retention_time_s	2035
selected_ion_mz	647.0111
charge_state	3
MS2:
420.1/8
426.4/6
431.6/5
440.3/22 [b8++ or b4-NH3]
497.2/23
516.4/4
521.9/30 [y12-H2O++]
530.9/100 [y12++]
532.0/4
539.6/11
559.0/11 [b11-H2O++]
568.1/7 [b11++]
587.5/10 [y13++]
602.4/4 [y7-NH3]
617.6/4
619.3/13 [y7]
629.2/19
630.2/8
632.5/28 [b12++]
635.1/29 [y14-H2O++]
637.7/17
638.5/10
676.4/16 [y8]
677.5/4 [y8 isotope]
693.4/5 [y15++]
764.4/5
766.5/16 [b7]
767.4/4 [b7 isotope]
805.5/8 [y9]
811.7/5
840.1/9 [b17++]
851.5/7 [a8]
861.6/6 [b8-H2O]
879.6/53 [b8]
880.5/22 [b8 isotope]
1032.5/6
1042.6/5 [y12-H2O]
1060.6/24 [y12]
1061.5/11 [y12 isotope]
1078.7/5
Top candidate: EGNRPVIIPSAEGTTVGGGK
Est. probability: 0.90
Modifications: none; Molecular formula: C82H139N25O29; Peptide ends: one end was not made by the enzyme; Order not shown by the fragments: E1-P5, V6-I7, P9-A11, T14-G17, G18-K20

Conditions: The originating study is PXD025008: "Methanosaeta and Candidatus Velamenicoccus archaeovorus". Sample details: run type: fraction series; organism: Methanosaeta and Candidatus Velamenicoccus archaeovorus (enrichment culture); material: cells; medium: methanogenic medium with limonene as carbon source; extract: 10 000 S pellet (10kS cells); fraction: gel slice 04. Peptides were produced with trypsin as the protease. How were the spectra acquired? On LTQ Orbitrap Velos, using CID. Fragment m/z values are accurate only to about 0.5.